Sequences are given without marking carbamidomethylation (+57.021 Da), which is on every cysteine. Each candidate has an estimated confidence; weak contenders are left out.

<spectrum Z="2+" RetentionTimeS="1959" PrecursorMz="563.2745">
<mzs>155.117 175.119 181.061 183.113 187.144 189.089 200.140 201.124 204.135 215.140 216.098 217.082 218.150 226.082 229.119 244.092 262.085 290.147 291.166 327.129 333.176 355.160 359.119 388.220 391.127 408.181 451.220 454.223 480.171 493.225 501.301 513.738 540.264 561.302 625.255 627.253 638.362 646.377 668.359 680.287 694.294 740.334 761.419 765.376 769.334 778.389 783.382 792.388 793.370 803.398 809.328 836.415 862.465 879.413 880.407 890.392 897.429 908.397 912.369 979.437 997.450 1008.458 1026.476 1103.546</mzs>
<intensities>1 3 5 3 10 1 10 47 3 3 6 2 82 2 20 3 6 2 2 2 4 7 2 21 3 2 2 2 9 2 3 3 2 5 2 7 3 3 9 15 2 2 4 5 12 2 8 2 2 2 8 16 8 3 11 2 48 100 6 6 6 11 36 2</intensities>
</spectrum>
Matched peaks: 218.150 (y2); 333.176 (y3); 646.377 (y6); 783.382 (y7); 897.429 (y8); 1026.476 (y9); 513.738 (y9++); 229.119 (b2); 480.171 (b4); 793.370 (b7); 908.397 (b8); 979.437 (b9); 200.140 (y2-H2O); 765.376 (y7-H2O); 879.413 (y8-H2O); 880.407 (y8-NH3); 1008.458 (y9-H2O); 890.392 (b8-H2O); 201.124 (a2); 187.144 (internal TI-CO); 215.140 (internal TI); 216.098 (internal EN-CO); 226.082 (internal EN-H2O); 244.092 (internal EN); 451.220 (internal D[Cation:Na]TIV)
ID: VENDTIVDAK + a sodium ion in place of a proton (+21.982 Da) (site open) [90%]

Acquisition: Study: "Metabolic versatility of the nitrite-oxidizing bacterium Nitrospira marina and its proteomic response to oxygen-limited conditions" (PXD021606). Species sampled: Nitrospira marina Nb-295. Nitrospira marina Nb-295 genome was analysed and its physiology tested; the proteome was compared between cultures grown at atmospheric O2 (~200 µM) and O2-limiting conditions (~5.6 µM). Cells were harvested in exponential growth from replicate cultures of each treatment and analysed by shotgun proteomics with spectral counting. Recorded for this sample: strain: Nb-295; material: cells. Peptides were produced with trypsin as the protease. The instrument in this experiment was Q Exactive.